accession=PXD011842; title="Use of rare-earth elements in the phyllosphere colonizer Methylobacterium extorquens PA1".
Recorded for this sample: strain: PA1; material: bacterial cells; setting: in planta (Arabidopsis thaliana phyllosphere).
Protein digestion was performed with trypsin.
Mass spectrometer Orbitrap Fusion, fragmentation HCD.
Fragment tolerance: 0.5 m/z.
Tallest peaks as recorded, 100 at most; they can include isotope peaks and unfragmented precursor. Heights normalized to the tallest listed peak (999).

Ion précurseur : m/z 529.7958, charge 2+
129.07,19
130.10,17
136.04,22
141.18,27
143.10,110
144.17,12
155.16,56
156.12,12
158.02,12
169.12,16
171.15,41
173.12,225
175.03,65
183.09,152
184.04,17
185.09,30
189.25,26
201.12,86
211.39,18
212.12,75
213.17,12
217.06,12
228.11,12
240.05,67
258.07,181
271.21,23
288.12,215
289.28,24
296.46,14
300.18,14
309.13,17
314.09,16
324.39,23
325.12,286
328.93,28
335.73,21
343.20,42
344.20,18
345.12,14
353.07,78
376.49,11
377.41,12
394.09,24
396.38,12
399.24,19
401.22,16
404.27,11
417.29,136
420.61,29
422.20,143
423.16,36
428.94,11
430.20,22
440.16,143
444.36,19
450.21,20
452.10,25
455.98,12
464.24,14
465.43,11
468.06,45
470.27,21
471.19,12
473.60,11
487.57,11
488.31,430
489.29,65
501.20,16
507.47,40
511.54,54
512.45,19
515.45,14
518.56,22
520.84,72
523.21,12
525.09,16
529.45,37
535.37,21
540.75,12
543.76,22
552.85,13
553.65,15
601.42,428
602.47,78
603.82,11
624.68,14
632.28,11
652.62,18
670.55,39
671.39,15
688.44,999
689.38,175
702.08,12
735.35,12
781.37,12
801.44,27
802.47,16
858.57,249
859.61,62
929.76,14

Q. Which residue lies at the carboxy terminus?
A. Arginine, R.

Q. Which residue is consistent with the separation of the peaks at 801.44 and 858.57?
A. Observed 57.13, residue mass 57.02, matched to glycine (G).

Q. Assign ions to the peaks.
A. 175.03 y1 | 288.12 y2 | 417.29 y3 | 488.31 y4 | 601.42 y5 | 688.44 y6 | 801.44 y7 | 858.57 y8 | 201.12 b2 | 258.07 b3 | 271.21 y2-NH3 | 470.27 y4-H2O | 183.09 b2-H2O | 240.05 b3-H2O | 440.16 b5-H2O | 173.12 a2 | 343.20 a4 | 520.84 prec-H2O(2+) | 489.29 y4 iso1 | 602.47 y5 iso1 | 689.38 y6 iso1 | 802.47 y7 iso1 | 859.61 y8 iso1

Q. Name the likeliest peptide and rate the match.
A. EAGLSLAELR
P(correct): 99%

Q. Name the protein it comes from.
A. Putative transcriptional regulator, TetR family (KEC54_21235, A0A1P8QQF8), residues 61 to 70.

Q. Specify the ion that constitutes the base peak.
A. Assignment for m/z 688.44: y6, i.e. the last 6 residues (SLAELR), charge 1+.

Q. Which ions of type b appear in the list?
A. b2 and b3.